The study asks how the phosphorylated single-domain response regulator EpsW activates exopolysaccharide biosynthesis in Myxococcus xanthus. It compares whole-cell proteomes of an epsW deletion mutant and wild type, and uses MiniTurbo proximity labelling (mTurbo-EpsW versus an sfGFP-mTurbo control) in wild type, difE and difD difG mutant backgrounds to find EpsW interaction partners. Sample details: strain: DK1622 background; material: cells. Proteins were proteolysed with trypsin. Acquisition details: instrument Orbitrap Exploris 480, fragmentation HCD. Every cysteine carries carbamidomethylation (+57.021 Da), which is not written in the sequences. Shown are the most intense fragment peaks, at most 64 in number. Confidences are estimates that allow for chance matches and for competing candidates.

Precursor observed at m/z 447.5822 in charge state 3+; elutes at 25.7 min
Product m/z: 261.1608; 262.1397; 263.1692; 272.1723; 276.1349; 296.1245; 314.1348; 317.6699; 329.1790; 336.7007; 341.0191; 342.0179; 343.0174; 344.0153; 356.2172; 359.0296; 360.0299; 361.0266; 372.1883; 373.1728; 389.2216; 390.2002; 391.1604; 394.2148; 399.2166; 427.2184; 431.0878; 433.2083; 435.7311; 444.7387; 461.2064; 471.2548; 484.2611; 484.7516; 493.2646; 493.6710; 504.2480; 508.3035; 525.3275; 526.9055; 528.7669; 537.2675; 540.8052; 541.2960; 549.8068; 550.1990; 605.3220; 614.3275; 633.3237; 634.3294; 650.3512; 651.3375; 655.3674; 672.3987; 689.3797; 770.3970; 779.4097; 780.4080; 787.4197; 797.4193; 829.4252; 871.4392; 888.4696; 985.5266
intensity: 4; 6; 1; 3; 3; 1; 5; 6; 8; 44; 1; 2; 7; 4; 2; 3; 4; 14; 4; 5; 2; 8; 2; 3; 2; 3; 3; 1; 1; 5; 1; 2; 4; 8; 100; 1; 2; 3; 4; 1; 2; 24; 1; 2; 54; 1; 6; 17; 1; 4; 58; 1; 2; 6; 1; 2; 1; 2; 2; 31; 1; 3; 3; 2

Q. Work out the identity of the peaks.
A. {"y2 +PR": 272.1723, "y4 +PR": 525.3275, "y4++": 263.1692, "y5 +F": 672.3987, "y5++": 336.7007, "y6 +D": 787.4197, "y6++": 394.2148, "y7 +T": 888.4696, "y7++": 444.7387, "y8 +P": 985.5266, "y8++": 493.2646, "y8+++": 329.1790, "y9++ +L": 549.8068, "y10++ +E": 614.3275, "b3 +LEL": 356.2172, "y4-NH3": 508.3035, "y5-NH3": 655.3674, "y6-NH3": 770.3970, "y7-NH3": 871.4392, "y7-H2O++": 435.7311, "y8-H2O++": 484.2611, "y8-NH3++": 484.7516, "y9-H2O++": 540.8052, "y9-NH3++": 541.2960, "y10-H2O++": 605.3220, "b6-H2O": 651.3375, "internal PTD-H2O": 296.1245, "internal PTD": 314.1348, "internal LPTD": 427.2184, "internal PTDF": 461.2064}

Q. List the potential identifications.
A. LELPTDFPRPR, probability 99%